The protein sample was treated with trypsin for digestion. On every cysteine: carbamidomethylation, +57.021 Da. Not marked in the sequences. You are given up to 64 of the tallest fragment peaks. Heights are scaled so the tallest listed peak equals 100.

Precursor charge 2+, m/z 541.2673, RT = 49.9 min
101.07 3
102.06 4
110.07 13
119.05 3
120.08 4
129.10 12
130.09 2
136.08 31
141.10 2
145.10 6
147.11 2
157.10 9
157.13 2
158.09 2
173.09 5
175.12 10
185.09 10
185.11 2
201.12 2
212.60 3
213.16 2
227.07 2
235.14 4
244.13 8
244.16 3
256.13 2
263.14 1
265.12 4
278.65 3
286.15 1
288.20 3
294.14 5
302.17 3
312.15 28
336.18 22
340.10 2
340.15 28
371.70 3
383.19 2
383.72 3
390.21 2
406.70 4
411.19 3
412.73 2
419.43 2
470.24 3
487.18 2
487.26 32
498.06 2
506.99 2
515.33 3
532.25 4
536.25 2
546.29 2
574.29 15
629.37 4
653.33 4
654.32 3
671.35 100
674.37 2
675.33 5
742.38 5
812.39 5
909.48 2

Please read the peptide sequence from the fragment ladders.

Since the precursor at m/z 541.2673 has charge 2+, its neutral mass is 1080.520 Da.

y ions: C-terminus first, starting mass water plus a proton (19.018):
y1 175.12: +156.10 = R
y3 390.21: +215.09 = possibly N + T, or Q + S (order not shown)
y4 487.26: +97.05 = P
y5 574.29: +87.03 = S
y6 671.35: +97.06 = P
y7 742.38: +71.03 = A
From the final y ion to the whole peptide (MH+): 339.15 = residues left unassigned

b ladder from the N-terminus, baseline proton = 1.007:
b ion 227.07: +226.06 = residues left unassigned
b ion 340.15: +113.08 = L/I
b ion 411.19: +71.04 = A

Reading, N- to C-terminus: <226.06>LAPSP<215.09>R (unresolved stretches are given as masses). Read L as L or I.

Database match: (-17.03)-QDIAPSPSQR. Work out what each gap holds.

226.06 = (-17.03)-QD (calculated 226.059)
215.09 = SQ (calculated 215.091)
Total: 1080.520 Da calculated, 1080.520 Da from the precursor.

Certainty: 99%
Fragment matches: 101.07 -> imm(Q), 157.10 -> internal-PS-CO, 158.09 -> y1-NH3, 175.12 -> y1, 185.09 -> internal-PS, 227.07 -> b2, 256.13 -> internal-APS, 278.65 -> y5-H2O^2, 286.15 -> y2-NH3, 312.15 -> a3, 336.18 -> y6^2, 340.15 -> b3, 371.70 -> y7^2, 383.19 -> a4, 390.21 -> y3, 411.19 -> b4, 470.24 -> y4-NH3, 487.26 -> y4, 574.29 -> y5, 653.33 -> y6-H2O, 654.32 -> y6-NH3, 671.35 -> y6, 742.38 -> y7